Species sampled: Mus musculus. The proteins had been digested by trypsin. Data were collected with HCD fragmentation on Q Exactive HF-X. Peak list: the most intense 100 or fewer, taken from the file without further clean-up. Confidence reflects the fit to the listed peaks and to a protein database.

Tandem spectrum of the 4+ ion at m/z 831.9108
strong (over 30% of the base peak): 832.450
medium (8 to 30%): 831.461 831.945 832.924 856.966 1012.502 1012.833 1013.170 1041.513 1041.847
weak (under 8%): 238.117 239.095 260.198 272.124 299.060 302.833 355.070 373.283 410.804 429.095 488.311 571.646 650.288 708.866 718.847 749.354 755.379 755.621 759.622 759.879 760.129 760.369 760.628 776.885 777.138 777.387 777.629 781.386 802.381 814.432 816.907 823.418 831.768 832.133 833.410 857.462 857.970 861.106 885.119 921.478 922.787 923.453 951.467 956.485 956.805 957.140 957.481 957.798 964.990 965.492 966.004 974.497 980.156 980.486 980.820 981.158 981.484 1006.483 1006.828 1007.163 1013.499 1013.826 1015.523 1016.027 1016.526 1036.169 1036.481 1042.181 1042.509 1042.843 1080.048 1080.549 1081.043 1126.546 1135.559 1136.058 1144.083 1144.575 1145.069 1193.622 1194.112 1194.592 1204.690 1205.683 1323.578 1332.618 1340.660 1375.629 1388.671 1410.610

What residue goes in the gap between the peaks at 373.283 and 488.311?
The distance between the peaks is 115.028, which fits the residue mass of aspartate (D), 115.027.

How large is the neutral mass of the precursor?
Take the m/z, subtract 1.00728, multiply what remains by 4, and you get 3323.614 Da.

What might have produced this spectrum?
  TTSPATDAGHVQETSEPSLQALESRQDDILK (confidence 0.99)

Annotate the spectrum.
y28+++ isotope at 1012.833, y28+++ 2nd isotope at 1013.170, y28+++ at 1012.502, y29+++ isotope at 1041.847, y15++ at 856.966, y29+++ at 1041.513, y29+++ 2nd isotope at 1042.181, y15++ isotope at 857.462, y28+++ 3rd isotope at 1013.499, b3-H2O at 272.124, y29+++ 3rd isotope at 1042.509, y26+++ at 956.485, y27+++ 2nd isotope at 980.820, y27+++ isotope at 980.486, y27+++ at 980.156, y15++ 2nd isotope at 857.970, y20++ at 1144.083, y20++ isotope at 1144.575, y17++ isotope at 965.492, y19++ at 1080.048, y18++ isotope at 1016.027, y18++ at 1015.523, y19++ isotope at 1080.549, y2 at 260.198, y20-NH3++ at 1135.559, y29++++ at 781.386, y3 at 373.283, y27+++ 3rd isotope at 981.158, y16++ at 921.478, y17++ at 964.990, y18++ 2nd isotope at 1016.526, y21++ at 1193.622, y20++ 2nd isotope at 1145.069, y15+++ at 571.646, y20-NH3++ isotope at 1136.058, y4 at 488.311, y19++ 2nd isotope at 1081.043, y25+++ at 922.787